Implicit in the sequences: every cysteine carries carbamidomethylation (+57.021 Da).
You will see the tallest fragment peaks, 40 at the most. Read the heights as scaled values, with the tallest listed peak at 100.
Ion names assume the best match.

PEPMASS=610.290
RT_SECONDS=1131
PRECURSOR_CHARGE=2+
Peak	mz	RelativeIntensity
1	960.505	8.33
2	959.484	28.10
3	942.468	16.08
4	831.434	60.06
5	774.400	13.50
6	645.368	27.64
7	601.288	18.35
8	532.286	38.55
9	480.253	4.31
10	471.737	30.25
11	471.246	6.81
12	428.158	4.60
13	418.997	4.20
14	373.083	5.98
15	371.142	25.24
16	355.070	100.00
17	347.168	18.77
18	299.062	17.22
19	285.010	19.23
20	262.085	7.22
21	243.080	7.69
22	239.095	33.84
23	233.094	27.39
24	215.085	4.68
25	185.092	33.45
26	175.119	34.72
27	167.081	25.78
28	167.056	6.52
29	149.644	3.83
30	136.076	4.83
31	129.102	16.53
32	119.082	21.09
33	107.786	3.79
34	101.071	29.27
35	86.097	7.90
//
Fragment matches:
imm. L/I 86.097
imm. Q 101.071
y1 175.119
a2 233.094
b2-H2O 243.080
y3 347.168
b3-H2O 371.142
b4-H2O 428.158
y9-H2O(2+) 471.246
y9-NH3(2+) 471.737
y9(2+) 480.253
y5 532.286
precursor-H2O(2+) 601.288
y6 645.368
y7 774.400
y8 831.434
y9-NH3 942.468
y9 959.484
Possible sequences: {"EMQGELGKGDR": 0.99}
PTMs: none
Theoretical neutral mass: 1218.5663 Da
Matched intensity: 56%
Neutral mass: 1218.565 Da

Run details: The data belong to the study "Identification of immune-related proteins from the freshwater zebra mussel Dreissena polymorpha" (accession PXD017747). The sample under study is from Dreissena polymorpha. The proteins underwent trypsin digestion. Data acquired on Q Exactive HF.